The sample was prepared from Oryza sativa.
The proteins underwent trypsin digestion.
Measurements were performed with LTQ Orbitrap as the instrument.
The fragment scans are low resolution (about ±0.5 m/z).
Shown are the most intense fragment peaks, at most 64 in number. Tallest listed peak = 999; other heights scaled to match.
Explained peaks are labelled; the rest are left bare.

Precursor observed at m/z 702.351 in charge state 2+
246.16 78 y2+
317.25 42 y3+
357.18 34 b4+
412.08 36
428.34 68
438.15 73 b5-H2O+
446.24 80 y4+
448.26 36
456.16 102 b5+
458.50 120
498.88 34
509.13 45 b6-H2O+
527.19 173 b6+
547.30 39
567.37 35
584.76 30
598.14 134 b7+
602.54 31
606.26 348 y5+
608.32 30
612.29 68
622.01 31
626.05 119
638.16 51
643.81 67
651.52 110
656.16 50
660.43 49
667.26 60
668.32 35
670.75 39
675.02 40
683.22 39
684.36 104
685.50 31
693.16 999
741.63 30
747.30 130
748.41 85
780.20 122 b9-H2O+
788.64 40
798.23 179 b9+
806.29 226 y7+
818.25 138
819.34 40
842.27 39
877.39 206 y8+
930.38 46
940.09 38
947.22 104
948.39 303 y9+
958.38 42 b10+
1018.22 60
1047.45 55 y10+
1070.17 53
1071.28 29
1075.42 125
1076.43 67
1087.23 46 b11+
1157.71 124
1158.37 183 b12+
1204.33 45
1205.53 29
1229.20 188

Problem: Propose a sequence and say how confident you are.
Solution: VADAVAALSC(+57.02)EAAR
Probability: 0.99